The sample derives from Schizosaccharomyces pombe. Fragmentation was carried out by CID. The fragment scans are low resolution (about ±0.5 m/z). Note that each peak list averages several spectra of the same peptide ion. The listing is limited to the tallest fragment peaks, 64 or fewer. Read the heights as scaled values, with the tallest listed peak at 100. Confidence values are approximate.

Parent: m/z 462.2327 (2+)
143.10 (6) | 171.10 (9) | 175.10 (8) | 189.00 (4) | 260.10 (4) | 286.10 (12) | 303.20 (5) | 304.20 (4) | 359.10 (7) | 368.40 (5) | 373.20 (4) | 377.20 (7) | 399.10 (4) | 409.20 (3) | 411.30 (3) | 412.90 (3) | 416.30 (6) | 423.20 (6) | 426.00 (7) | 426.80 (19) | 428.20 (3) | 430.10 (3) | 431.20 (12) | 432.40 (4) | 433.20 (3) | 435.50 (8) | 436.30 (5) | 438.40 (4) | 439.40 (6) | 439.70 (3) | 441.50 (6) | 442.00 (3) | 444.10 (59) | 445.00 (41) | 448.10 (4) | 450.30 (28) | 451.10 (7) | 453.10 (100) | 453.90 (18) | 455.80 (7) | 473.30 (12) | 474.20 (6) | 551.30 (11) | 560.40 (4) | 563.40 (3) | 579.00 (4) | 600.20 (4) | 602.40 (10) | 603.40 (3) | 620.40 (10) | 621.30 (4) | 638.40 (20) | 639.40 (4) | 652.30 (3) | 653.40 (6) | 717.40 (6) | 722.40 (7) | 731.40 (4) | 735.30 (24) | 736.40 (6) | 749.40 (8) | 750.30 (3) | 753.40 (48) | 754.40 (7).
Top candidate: GLDSTFQR
Confidence: near certain, 99%
PTMs: none; Share of listed intensity explained: 48%; Protein match: Brefeldin A resistance protein (bfr1, P41820); Protein's organism: Schizosaccharomyces pombe
Annotation:
143.10 (6) (a(2)) | 171.10 (9) (b(2)) | 175.10 (8) (y(1)) | 189.00 (4) (?) | 260.10 (4) (?) | 286.10 (12) (b(3)) | 303.20 (5) (y(2)) | 304.20 (4) (?) | 359.10 (7) (?) | 368.40 (5) (?) | 373.20 (4) (b(4)) | 377.20 (7) (?) | 399.10 (4) (?) | 409.20 (3) (?) | 411.30 (3) (?) | 412.90 (3) (?) | 416.30 (6) (?) | 423.20 (6) (?) | 426.00 (7) (?) | 426.80 (19) (?) | 428.20 (3) (?) | 430.10 (3) (?) | 431.20 (12) (?) | 432.40 (4) (?) | 433.20 (3) (?) | 435.50 (8) (?) | 436.30 (5) (?) | 438.40 (4) (?) | 439.40 (6) (?) | 439.70 (3) (?) | 441.50 (6) (?) | 442.00 (3) (?) | 444.10 (59) (?) | 445.00 (41) (?) | 448.10 (4) (?) | 450.30 (28) (y(3)) | 451.10 (7) (y(3) isotope) | 453.10 (100) (precursor-18(2+)) | 453.90 (18) (?) | 455.80 (7) (?) | 473.30 (12) (?) | 474.20 (6) (?) | 551.30 (11) (y(4)) | 560.40 (4) (?) | 563.40 (3) (?) | 579.00 (4) (?) | 600.20 (4) (?) | 602.40 (10) (?) | 603.40 (3) (?) | 620.40 (10) (y(5)-18) | 621.30 (4) (?) | 638.40 (20) (y(5)) | 639.40 (4) (y(5) isotope) | 652.30 (3) (?) | 653.40 (6) (?) | 717.40 (6) (?) | 722.40 (7) (?) | 731.40 (4) (b(7)-18) | 735.30 (24) (y(6)-18) | 736.40 (6) (?) | 749.40 (8) (b(7)) | 750.30 (3) (b(7) isotope) | 753.40 (48) (y(6)) | 754.40 (7) (y(6) isotope).